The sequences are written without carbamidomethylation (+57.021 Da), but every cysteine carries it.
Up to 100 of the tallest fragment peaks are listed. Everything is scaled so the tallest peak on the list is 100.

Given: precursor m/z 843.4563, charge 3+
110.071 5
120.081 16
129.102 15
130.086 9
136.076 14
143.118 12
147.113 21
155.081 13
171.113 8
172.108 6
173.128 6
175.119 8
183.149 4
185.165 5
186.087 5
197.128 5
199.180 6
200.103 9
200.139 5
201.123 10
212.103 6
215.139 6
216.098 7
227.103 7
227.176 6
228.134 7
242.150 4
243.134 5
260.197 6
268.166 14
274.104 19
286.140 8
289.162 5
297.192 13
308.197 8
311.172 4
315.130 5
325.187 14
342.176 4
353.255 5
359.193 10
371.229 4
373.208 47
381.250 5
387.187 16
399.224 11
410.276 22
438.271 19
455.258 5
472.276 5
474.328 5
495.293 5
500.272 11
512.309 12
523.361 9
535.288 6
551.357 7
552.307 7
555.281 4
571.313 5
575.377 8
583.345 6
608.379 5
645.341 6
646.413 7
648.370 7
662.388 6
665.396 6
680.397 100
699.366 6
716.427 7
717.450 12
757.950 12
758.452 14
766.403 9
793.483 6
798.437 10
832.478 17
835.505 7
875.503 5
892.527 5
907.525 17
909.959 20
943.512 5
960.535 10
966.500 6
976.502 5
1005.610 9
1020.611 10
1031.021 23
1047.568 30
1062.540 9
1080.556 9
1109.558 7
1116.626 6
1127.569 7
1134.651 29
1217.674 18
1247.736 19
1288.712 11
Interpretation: TGDIIAQVGGQSLAGLSQDAATTLIK (99%)
Modifications: none
Monoisotopic mass: 2527.3493 Da
Mass error: -0.9 ppm
Share of listed intensity explained: 29%
Bond coverage: 18 of 25
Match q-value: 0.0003
Neutral mass: 2527.347 Da
Assignments: y1 (147.113), y2 (260.197), y4 (474.328), y5 (575.377), y6 (646.413), y7 (717.450), y8 (832.478), y9 (960.535), y10 (1047.568), y12 (1217.674), y13 (1288.712), b3 (274.104), b4 (387.187), b5 (500.272), b6 (571.313), b7 (699.366), b8 (798.437), b12 (1127.569), y1-H2O (129.102), y1-NH3 (130.086), y9-NH3 (943.512), b12-H2O (1109.558), a4 (359.193), a5 (472.276), internal LAG (242.150), internal GDI (286.140), internal QDA (315.130), internal QVGG (342.176), internal GDII (399.224)
Likely interfering peptide: LGPGLININIPPLPEK, charge 2, m/z 843.00; its peaks: b2 (171.113), b3 (268.166), b4 (325.187), y3 (373.208), b5 (438.271), b6 (551.357), y5 (583.345), b7 (665.396), y6 (680.397), y7 (793.483), b9 (892.527), y8 (907.525), b10 (1005.610), y9 (1020.611), y10 (1134.651), y11 (1247.736)

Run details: Proteins were cut into peptides with trypsin. Spectra were acquired by HCD fragmentation; the instrument was Orbitrap Exploris 480.